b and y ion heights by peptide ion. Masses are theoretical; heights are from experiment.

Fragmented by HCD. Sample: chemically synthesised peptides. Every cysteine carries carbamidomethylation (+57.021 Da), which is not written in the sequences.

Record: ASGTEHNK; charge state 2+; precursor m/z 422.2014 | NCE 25
147.113 21 y1
159.076 35 b2
261.156 19 y2
314.656 6 y5(2+)
343.167 42 y6(2+)
386.683 100 y7(2+)
398.215 8 y3
527.257 9 y4
628.305 8 y5
685.326 85 y6
772.358 24 y7

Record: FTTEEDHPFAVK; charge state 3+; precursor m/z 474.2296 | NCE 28
147.113 19 y1
246.181 5 y2
249.123 23 b2
281.173 7 y5(2+)
317.218 4 y3
349.703 5 y6(2+)
407.216 5 y7(2+)
471.738 9 y8(2+)
536.259 22 y9(2+)
561.340 25 y5
586.783 100 y10(2+)
637.307 51 y11(2+)
698.398 5 y6
813.425 6 y7
942.468 13 y8
1071.510 6 y9

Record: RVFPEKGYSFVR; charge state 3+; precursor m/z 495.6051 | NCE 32
175.119 44 y1
256.177 8 b2
274.187 6 y2
403.245 65 b3
407.732 12 b7(2+)
421.256 13 y3
428.737 10 y7(2+)
500.298 3 b4
508.288 42 y4
541.785 4 y9(2+)
629.341 57 b5
671.351 27 y5
728.373 100 y6
757.436 8 b6
814.457 4 b7
856.468 14 y7
985.510 4 y8

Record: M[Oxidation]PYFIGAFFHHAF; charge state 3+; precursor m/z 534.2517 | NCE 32
166.086 56 y1
237.123 27 y2
245.095 38 b2
256.124 13 y4(2+)
329.658 36 y5(2+)
374.182 100 y3
408.159 17 b3
438.711 20 y7(2+)
467.222 50 y8(2+)
511.241 93 y4
523.764 40 y9(2+)
555.227 51 b4
597.298 25 y10(2+)
614.286 7 b10(2+)
658.310 77 y5
668.311 10 b5
678.830 13 y11(2+)
682.816 6 b11(2+)
718.334 9 b12(2+)
725.333 37 b6
727.356 20 y12(2+)
796.370 30 b7
805.378 60 y6
876.415 26 y7
933.437 94 y8
943.438 8 b8
1046.521 22 y9
1193.589 9 y10
1227.566 4 b10

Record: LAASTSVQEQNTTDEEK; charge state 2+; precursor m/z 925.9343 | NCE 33
147.113 12 y1
185.128 100 b2
256.166 42 b3
276.155 16 y2
343.198 16 b4
405.198 11 y3
520.225 22 y4
621.273 34 y5
722.320 25 y6
836.363 32 y7
964.422 22 y8
1093.464 55 y9
1221.523 49 y10
1320.591 19 y11
1407.623 40 y12

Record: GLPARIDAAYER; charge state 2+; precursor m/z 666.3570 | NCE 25
171.113 4 b2
175.119 52 y1
495.304 6 b5
497.259 5 y8(2+)
579.301 4 b11(2+)
581.304 18 y10(2+)
609.299 100 y5
723.415 94 b7
724.326 6 y6
837.410 9 y7
865.489 7 b9
1028.552 8 b10
1157.595 35 b11

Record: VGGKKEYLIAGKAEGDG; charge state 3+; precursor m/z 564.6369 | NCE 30
157.097 9 b2
191.066 5 y2
214.119 2 b3
248.088 2 y3
342.214 1 b4
352.664 2 y8(2+)
377.130 1 y4
381.711 3 b7(2+)
409.206 7 y9(2+)
438.253 21 b8(2+)
448.167 4 y5
470.309 2 b5
494.795 19 b9(2+)
530.313 5 b10(2+)
576.262 6 y6
599.351 5 b6
622.872 1 b12(2+)
633.284 47 y7
658.390 2 b13(2+)
675.849 1 y13(2+)
704.321 100 y8
722.912 5 b14(2+)
751.422 4 b15(2+)
762.414 11 b7
768.407 3 y15(2+)
796.918 13 y16(2+)
808.936 5 b16(2+)
817.405 32 y9
875.499 29 b8
930.489 3 y10
988.583 3 b9
1059.620 1 b10
1093.552 1 y11

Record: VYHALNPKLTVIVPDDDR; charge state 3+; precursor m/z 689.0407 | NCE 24
175.119 10 y1
290.146 11 y2
400.198 8 b3
471.235 9 b4
518.801 11 b9(2+)
569.324 8 b10(2+)
617.253 100 y5
618.859 43 b11(2+)
675.401 44 b12(2+)
684.380 8 y12(2+)
698.362 35 b6
716.321 43 y6
724.935 59 b13(2+)
741.402 9 y13(2+)
797.944 19 y14(2+)
829.405 46 y7
833.462 28 y15(2+)
901.992 26 y16(2+)
928.473 12 y8
1029.521 22 y9
1142.605 8 y10

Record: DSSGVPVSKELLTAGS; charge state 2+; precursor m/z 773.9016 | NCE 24
106.050 2 y1
163.071 3 y2
203.066 2 b2
234.108 5 y3
290.098 1 b3
335.156 18 y4
347.120 31 b4
446.188 73 b5
448.240 6 y5
543.241 1 b6
550.285 3 b11(2+)
551.311 25 y11(2+)
606.827 6 b12(2+)
642.309 4 b7
657.351 11 b13(2+)
692.870 5 b14(2+)
721.380 8 b15(2+)
818.462 2 y8
905.494 7 y9
986.479 2 b10
1004.562 2 y10
1099.563 8 b11
1101.615 100 y11
1212.647 12 b12
1313.695 3 b13

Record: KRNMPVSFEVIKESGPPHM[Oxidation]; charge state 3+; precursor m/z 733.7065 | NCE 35
166.053 100 y1
303.112 15 y2
363.708 6 b6(2+)
400.165 12 y3
407.224 7 b7(2+)
449.708 9 y8(2+)
480.758 9 b8(2+)
497.218 23 y4
530.287 8 b4
545.279 48 b9(2+)
554.239 11 y5
594.813 29 b10(2+)
641.271 15 y6
651.355 12 b11(2+)
693.840 8 y12(2+)
726.408 12 b6
770.314 14 y7
813.440 8 b7
835.416 7 y15(2+)
851.951 15 b15(2+)
898.409 19 y8
900.477 8 b16(2+)
1011.493 7 y9
1089.551 24 b9
1188.619 15 b10
1301.703 9 b11

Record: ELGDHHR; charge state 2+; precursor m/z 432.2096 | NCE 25
175.119 49 y1
243.134 13 b2
282.635 7 y4(2+)
311.146 50 y5(2+)
312.178 47 y2
367.688 46 y6(2+)
415.182 3 b4
449.237 39 y3
552.241 7 b5
564.264 9 y4
621.285 100 y5
689.300 10 b6

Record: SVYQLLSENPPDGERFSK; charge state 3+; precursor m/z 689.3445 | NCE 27
147.113 1 y1
187.108 27 b2
350.171 9 b3
362.193 5 y6(2+)
468.233 2 y8(2+)
478.230 11 b4
516.759 44 y9(2+)
573.781 14 y10(2+)
591.314 11 b5
638.302 13 y11(2+)
681.818 64 y12(2+)
704.398 2 b6
723.378 12 y6
738.360 100 y13(2+)
794.902 100 y14(2+)
858.931 42 y15(2+)
935.458 13 y8
940.463 87 y16(2+)
1032.511 34 y9
1034.515 2 b9
1146.554 7 y10
1275.596 2 y11
1362.628 4 y12

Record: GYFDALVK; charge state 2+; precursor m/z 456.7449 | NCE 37
147.113 61 y1
221.092 23 b2
246.181 100 y2
273.168 1 y5(2+)
346.703 1 y6(2+)
359.265 25 y3
368.160 1 b3
430.302 49 y4
483.187 1 b4
545.329 37 y5
554.225 1 b5
692.398 42 y6